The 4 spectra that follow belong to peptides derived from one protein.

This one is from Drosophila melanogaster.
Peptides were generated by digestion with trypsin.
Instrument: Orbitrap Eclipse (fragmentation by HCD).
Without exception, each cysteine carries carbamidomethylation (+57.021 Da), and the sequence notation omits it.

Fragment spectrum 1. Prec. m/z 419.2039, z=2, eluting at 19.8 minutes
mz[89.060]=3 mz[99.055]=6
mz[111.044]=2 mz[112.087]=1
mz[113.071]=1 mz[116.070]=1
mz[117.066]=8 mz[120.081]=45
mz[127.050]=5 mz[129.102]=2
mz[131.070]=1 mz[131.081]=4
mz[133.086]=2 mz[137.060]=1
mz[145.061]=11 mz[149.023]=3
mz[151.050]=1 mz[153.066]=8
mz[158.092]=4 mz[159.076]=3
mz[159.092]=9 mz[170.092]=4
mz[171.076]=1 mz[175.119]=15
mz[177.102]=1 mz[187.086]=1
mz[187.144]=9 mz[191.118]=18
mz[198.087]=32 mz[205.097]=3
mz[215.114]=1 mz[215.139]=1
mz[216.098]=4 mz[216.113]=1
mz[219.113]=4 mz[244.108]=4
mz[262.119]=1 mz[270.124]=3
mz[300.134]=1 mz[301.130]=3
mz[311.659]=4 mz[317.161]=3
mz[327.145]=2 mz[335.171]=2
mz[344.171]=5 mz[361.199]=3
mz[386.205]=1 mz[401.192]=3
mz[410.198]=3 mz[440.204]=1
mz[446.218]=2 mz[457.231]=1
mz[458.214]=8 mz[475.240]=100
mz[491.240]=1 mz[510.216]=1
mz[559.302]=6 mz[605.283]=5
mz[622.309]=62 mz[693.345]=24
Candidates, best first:
  GSAFGGWR (confidence 98%)
Explained peaks: 175.119 (y1) | 361.199 (y2) | 475.240 (y4) | 622.309 (y5) | 311.659 (y5(2+)) | 693.345 (y6) | 145.061 (b2) | 216.098 (b3) | 158.092 (y1-NH3) | 344.171 (y2-NH3) | 401.192 (y3-NH3) | 457.231 (y4-H2O) | 458.214 (y4-NH3) | 605.283 (y5-NH3) | 127.050 (b2-H2O) | 198.087 (b3-H2O) | 117.066 (a2) | 410.198 (precursor-H2O(2+)) | 131.081 (internal-SA-CO) | 159.076 (internal-SA) | 177.102 (internal-FG-CO) | 191.118 (internal-AF-CO) | 205.097 (internal-FG) | 216.113 (internal-GW-CO) | 219.113 (internal-AF) | 244.108 (internal-GW) | 262.119 (internal-FGG) | 301.130 (internal-GGW) | 112.087 (imm(R-NH3)) | 120.081 (imm(F)) | 159.092 (imm(W))

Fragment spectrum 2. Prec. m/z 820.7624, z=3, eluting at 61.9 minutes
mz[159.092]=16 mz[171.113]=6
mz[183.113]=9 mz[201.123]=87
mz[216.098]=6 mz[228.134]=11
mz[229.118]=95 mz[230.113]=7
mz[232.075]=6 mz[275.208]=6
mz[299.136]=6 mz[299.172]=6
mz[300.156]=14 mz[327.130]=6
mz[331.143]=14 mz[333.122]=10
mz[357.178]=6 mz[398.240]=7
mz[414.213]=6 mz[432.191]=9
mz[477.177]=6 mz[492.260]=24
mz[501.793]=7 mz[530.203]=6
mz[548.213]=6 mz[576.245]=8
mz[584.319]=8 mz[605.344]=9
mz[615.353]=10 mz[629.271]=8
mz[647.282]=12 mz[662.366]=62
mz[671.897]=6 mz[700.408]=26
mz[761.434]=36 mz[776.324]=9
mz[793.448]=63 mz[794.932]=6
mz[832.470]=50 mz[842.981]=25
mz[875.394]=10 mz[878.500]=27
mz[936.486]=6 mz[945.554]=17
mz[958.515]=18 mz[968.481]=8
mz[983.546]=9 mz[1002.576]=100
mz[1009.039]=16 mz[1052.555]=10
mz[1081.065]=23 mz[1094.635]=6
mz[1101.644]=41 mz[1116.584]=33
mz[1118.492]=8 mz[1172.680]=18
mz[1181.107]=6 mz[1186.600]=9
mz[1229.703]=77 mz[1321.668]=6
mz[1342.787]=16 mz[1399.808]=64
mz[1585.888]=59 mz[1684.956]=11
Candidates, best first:
  VEAGSTCAVWGLGAVGLAVGLGCKK (confidence 99%)
Explained peaks: 275.208 (y2) | 492.260 (y4) | 605.344 (y5) | 662.366 (y6) | 761.434 (y7) | 832.470 (y8) | 945.554 (y9) | 1002.576 (y10) | 501.793 (y10(2+)) | 1101.644 (y11) | 1172.680 (y12) | 1229.703 (y13) | 615.353 (y13(2+)) | 1342.787 (y14) | 671.897 (y14(2+)) | 1399.808 (y15) | 700.408 (y15(2+)) | 1585.888 (y16) | 793.448 (y16(2+)) | 1684.956 (y17) | 842.981 (y17(2+)) | 878.500 (y18(2+)) | 958.515 (y19(2+)) | 1009.039 (y20(2+)) | 1052.555 (y21(2+)) | 1081.065 (y22(2+)) | 1116.584 (y23(2+)) | 1181.107 (y24(2+)) | 229.118 (b2) | 300.156 (b3) | 357.178 (b4) | 776.324 (b8) | 875.394 (b9) | 1118.492 (b11) | 201.123 (a2) | 171.113 (internal-AV) | 216.098 (internal-AGS) | 228.134 (internal-GLG) | 232.075 (internal-CA) | 299.172 (internal-GLGA) | 331.143 (internal-CAV) | 333.122 (internal-TCA) | 414.213 (internal-AVWG) | 432.191 (internal-TCAV) | 159.092 (imm(W))

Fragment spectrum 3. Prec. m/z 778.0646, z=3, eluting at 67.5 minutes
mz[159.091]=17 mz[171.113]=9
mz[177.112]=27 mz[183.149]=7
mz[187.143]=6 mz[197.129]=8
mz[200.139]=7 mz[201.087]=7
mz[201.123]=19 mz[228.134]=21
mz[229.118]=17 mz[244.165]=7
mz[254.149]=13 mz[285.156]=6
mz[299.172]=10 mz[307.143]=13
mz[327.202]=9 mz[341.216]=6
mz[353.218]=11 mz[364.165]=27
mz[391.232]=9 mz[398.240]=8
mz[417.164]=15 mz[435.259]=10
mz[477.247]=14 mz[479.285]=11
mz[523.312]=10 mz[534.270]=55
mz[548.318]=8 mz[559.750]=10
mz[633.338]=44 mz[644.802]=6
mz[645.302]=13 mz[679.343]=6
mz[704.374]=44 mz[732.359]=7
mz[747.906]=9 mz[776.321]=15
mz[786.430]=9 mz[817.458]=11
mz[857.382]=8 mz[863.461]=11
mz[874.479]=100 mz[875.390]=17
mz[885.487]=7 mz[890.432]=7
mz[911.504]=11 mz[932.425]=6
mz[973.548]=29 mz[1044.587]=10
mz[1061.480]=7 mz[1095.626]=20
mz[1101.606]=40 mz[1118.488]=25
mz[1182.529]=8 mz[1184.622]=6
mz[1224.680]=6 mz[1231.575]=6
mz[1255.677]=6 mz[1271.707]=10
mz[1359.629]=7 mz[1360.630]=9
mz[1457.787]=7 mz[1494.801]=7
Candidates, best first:
  VEAGSTCAVWGLGAVGLAVGLGCK (confidence 99%)
Explained peaks: 307.143 (y2) | 364.165 (y3) | 477.247 (y4) | 534.270 (y5) | 633.338 (y6) | 704.374 (y7) | 817.458 (y8) | 874.479 (y9) | 973.548 (y10) | 1044.587 (y11) | 1101.606 (y12) | 1271.707 (y14) | 1457.787 (y15) | 229.118 (b2) | 776.321 (b8) | 875.390 (b9) | 1118.488 (b11) | 1231.575 (b12) | 1359.629 (b14) | 857.382 (b9-H2O) | 201.123 (a2) | 171.113 (internal-AV) | 201.087 (internal-EA) | 228.134 (internal-GLG) | 285.156 (internal-GAVG) | 299.172 (internal-GLGA) | 327.202 (internal-VGLG) | 341.216 (internal-LGAV) | 159.091 (imm(W)) | 1360.630 (b14 M+1)

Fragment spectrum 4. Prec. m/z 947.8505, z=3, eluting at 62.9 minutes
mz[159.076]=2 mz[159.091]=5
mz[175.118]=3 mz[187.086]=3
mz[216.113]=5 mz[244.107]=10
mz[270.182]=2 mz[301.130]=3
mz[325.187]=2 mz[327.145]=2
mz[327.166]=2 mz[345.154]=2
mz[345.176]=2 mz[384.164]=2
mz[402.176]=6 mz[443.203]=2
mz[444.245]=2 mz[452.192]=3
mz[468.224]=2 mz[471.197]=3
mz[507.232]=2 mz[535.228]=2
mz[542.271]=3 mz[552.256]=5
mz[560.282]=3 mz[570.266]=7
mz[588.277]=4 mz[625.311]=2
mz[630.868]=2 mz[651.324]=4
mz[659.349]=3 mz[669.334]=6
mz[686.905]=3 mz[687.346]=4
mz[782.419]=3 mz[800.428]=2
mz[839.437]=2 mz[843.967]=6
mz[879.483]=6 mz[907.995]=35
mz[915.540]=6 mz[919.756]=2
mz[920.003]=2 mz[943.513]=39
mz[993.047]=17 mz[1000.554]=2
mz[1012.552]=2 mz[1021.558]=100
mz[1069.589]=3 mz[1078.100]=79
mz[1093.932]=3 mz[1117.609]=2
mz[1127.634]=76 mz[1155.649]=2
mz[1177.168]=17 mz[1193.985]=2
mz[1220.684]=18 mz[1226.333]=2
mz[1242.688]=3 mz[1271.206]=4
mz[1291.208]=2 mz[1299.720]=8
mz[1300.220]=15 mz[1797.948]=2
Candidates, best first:
  GWGTSVVIGVAGAGQEISTRPFQLVVGR (confidence 99%)
Explained peaks: 175.118 (y1) | 915.540 (y8) | 686.905 (y12(2+)) | 843.967 (y15(2+)) | 879.483 (y16(2+)) | 907.995 (y17(2+)) | 943.513 (y18(2+)) | 993.047 (y19(2+)) | 1021.558 (y20(2+)) | 1078.100 (y21(2+)) | 1127.634 (y22(2+)) | 1177.168 (y23(2+)) | 1220.684 (y24(2+)) | 1271.206 (y25(2+)) | 1299.720 (y26(2+)) | 244.107 (b2) | 301.130 (b3) | 402.176 (b4) | 588.277 (b6) | 687.346 (b7) | 800.428 (b8) | 1242.688 (y11-NH3) | 1797.948 (y17-NH3) | 1012.552 (y20-H2O(2+)) | 1069.589 (y21-NH3(2+)) | 1291.208 (y26-NH3(2+)) | 384.164 (b4-H2O) | 471.197 (b5-H2O) | 570.266 (b6-H2O) | 669.334 (b7-H2O) | 782.419 (b8-H2O) | 839.437 (b9-H2O) | 216.113 (a2) | 560.282 (a6) | 659.349 (a7) | 159.076 (internal-GT) | 270.182 (internal-VIG) | 327.145 (internal-WGT-H2O) | 345.154 (internal-WGT) | 345.176 (internal-GTSV) | 159.091 (imm(W)) | 1300.220 (y26(2+) M+1)

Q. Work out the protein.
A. Alcohol dehydrogenase class-3 (Fdh, P46415).

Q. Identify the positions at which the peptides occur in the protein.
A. VEAGSTCAVWGLGAVGLAVGLGCK (192-215), VEAGSTCAVWGLGAVGLAVGLGCKK (192-216), GWGTSVVIGVAGAGQEISTRPFQLVVGR (290-317), GSAFGGWR (321-328).

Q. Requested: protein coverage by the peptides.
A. 61 out of 379 residues (16%).